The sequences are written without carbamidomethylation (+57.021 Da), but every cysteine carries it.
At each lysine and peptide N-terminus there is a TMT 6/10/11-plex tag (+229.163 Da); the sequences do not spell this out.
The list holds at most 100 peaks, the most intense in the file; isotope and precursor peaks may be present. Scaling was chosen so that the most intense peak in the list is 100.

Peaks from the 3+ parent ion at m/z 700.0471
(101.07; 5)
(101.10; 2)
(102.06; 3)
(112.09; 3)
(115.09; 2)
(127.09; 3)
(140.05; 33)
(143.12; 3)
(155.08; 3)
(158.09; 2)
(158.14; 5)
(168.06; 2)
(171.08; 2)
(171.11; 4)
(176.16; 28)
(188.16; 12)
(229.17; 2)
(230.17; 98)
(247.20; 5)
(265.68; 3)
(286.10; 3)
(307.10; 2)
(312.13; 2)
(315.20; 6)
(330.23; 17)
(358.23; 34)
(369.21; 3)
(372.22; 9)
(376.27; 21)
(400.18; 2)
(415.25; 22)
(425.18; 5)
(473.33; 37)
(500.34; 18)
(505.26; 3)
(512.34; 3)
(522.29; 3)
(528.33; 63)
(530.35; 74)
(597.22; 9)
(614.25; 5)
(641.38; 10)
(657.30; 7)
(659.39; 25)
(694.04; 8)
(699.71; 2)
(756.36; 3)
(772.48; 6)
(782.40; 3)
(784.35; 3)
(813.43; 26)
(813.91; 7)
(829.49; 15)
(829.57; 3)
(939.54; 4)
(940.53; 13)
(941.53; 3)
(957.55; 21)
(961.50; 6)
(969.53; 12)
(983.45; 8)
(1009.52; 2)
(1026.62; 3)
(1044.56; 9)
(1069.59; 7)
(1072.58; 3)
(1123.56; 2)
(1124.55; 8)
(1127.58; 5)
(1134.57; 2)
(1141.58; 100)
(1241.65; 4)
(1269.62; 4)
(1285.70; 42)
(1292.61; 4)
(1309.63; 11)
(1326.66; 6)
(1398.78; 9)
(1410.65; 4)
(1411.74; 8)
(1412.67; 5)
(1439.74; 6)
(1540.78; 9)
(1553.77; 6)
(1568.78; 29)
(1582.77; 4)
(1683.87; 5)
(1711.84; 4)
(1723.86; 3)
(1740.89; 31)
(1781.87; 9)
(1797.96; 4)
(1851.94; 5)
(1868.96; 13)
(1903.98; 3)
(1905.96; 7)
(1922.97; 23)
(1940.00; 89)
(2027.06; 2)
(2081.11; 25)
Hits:
* QGLP(ox)GDRGDQGLEGPK (0.65)
Matched peaks: 101.07 imm(Q), 102.06 imm(E), 112.09 imm(R-NH3), 127.09 GP-CO internal, 143.12 GL-CO internal, 155.08 GP internal, 171.08 P(ox)G internal, 171.11 GL internal, 230.17 whole tag, 265.68 y3++, 286.10 P(ox)GD internal, 330.23 a1, 358.23 b1, 376.27 y1, 415.25 b2, 473.33 y2, 500.34 a3, 505.26 b8-NH3++, 512.34 y3-H2O, 528.33 b3, 530.35 y3, 614.25 P(ox)GDRGD internal, 641.38 b4, 659.39 y4, 694.04 prec-H2O+++, 772.48 y5, 813.43 b6, 829.49 y6, 939.54 y7-H2O, 940.53 y7-NH3, 941.53 a7, 957.55 y7, 969.53 b7, 1009.52 b8-NH3, 1072.58 y8, 1123.56 b9-H2O, 1124.55 b9-NH3, 1141.58 b9, 1269.62 b10, 1285.70 y10, 1309.63 b11-NH3, 1326.66 b11, 1411.74 a12, 1439.74 b12, 1540.78 a13, 1553.77 y13-NH3, 1568.78 b13, 1683.87 y14, 1723.86 y15-NH3, 1740.89 y15

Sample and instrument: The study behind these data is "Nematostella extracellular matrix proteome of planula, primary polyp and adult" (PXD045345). Sample from Nematostella vectensis. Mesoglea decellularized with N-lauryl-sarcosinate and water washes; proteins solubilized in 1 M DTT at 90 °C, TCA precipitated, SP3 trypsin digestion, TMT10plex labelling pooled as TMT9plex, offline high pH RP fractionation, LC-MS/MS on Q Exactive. Recorded for this sample: material: decellularized mesoglea (extracellular matrix). Enzyme: trypsin. Instrument: Q Exactive.